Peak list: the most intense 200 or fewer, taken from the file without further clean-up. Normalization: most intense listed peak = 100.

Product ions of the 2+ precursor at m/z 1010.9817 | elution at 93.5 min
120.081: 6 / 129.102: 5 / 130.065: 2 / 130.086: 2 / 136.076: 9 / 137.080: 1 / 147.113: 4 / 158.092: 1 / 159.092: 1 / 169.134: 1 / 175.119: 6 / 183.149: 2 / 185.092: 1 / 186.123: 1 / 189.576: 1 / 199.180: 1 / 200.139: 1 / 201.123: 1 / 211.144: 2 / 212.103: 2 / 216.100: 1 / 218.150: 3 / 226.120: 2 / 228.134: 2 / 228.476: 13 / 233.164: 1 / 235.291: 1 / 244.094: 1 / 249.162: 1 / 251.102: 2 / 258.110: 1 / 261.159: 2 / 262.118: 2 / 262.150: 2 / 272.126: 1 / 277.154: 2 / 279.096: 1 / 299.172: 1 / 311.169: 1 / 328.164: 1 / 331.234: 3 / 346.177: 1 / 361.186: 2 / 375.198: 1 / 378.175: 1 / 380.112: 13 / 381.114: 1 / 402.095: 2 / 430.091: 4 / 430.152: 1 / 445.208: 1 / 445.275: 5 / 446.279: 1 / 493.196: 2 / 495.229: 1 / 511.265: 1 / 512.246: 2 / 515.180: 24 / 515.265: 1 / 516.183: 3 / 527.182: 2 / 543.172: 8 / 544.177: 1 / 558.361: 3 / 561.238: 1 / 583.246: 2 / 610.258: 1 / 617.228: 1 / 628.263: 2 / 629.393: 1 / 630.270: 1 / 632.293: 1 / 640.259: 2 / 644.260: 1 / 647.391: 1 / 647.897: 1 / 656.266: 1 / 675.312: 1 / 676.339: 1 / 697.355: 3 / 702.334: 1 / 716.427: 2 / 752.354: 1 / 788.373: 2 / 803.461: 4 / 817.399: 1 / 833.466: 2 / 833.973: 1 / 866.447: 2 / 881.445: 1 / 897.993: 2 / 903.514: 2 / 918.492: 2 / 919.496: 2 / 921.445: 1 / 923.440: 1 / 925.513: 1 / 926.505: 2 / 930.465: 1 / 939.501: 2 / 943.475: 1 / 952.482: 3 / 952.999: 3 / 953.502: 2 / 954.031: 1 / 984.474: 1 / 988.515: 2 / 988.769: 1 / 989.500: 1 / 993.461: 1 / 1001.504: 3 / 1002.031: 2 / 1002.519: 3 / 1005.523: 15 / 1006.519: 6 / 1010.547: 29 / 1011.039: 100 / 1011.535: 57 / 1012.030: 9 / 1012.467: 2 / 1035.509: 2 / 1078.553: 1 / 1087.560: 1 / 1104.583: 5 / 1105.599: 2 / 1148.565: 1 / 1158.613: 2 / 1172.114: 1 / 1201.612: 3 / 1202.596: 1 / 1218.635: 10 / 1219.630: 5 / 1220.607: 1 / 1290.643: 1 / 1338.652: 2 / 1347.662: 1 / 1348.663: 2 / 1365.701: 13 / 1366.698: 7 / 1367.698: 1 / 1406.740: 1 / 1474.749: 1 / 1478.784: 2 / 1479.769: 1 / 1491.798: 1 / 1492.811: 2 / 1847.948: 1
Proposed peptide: IC[Trioxidation]DYLFNVSDSSALNLAK
Certainty: 0.85
Modified residues: trioxidation on C2 | Elemental formula: C87H137N21O32S | Monoisotopic mass: 2019.9459 Da | Explained intensity: 37% | Backbone bonds with an ion: 15 of 17 | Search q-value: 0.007 | From protein: Double-stranded RNA-specific adenosine deaminase (ADAR, P55265) | Location: 303-320 | Taxon: Homo sapiens | Observed mass: 2019.949 Da | Order taken from the database: I1-D3
Peak identities:
y1: 147.113
y2: 218.150
y3: 331.234
y4: 445.275
y5: 558.361
y6: 629.393
y7: 716.427
y8: 803.461
y9: 918.492
y10: 1005.523
y11: 1104.583
y12: 1218.635
y13: 1365.701
y14: 1478.784
b3: 380.112
b4: 543.172
b5: 656.266
y1-H2O: 129.102
y1-NH3: 130.086
y2-H2O: 200.139
y2-NH3: 201.123
y11-NH3: 1087.560
y12-NH3: 1201.612
y13-NH3: 1348.663
a4: 515.180
a5: 628.263
int. LN: 228.134
int. LF-CO: 233.164
int. YL-CO: 249.162
int. DY-CO: 251.102
int. LF: 261.159
int. FN: 262.118
int. YL: 277.154
int. DY: 279.096
int. ALN: 299.172
int. FNV: 361.186
int. C[Trioxidation]DY: 430.091
Imm-F: 120.081
Imm-Y: 136.076
Imm-Y M+1: 137.080
b3 M+1: 381.114
y4 M+1: 446.279
a4 M+1: 516.183
b4 M+1: 544.177
y9 M+1: 919.496
y10 M+1: 1006.519
y12 M+1: 1219.630
y13 M+1: 1366.698
y13 M+2: 1367.698

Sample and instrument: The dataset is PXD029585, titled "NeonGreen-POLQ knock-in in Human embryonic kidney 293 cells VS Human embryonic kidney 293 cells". Organism(s): Homo sapiens. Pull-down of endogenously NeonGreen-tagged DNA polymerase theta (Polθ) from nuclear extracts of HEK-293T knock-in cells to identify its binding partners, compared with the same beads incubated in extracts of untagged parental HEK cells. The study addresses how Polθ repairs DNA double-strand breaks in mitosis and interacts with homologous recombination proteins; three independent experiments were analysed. Sample details: strain: HEK-293T; material: nuclear extract; extract: mNeonGreen-Trap immunoprecipitation. The protein sample was treated with trypsin for digestion. Spectra were recorded on Orbitrap Exploris 480 using HCD fragmentation.